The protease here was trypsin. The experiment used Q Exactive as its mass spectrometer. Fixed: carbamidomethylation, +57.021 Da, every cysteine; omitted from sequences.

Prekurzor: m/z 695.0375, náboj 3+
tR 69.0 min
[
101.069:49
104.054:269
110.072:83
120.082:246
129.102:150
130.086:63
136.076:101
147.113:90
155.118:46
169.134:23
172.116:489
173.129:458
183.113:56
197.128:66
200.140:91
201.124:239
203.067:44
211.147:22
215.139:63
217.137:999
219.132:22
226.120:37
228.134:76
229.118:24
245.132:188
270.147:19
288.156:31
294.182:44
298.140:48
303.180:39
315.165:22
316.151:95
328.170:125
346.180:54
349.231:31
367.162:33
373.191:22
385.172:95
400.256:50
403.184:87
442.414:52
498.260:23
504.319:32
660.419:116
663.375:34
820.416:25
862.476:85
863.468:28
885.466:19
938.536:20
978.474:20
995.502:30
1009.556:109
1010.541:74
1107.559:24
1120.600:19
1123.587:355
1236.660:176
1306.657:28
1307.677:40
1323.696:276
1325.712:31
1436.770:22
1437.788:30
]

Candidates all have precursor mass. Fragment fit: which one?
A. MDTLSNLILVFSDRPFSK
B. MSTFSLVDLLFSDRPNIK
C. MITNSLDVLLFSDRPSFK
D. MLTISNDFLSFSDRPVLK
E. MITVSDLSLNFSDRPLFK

Option E: MITVSDLSLNFSDRPLFK. Ion matches (b and y): 1 for A, 2 for B, 4 for C, 3 for D and 12 for E.

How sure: near certain
Assignments:
104.054  imm M
120.082  imm F
129.102  y1-H2O+
130.086  y1-NH3+
147.113  y1+
173.129  internal TV-CO
183.113  internal TV-H2O
197.128  internal IT-H2O
200.140  internal LN-CO
201.124  internal TV
203.067  internal SD
215.139  internal IT
217.137  a2+
228.134  internal LN
229.118  internal DL
245.132  b2+
270.147  internal TVS-H2O
288.156  internal TVS
294.182  y2+
298.140  internal SDL-H2O
315.165  internal SLN
316.151  internal SDL
328.170  b3-H2O+
346.180  b3+
403.184  internal TVSD
504.319  y4+
660.419  y5+
862.476  y7+
1009.556  y8+
1123.587  y9+
1236.660  y10+
1323.696  y11+
1436.770  y12+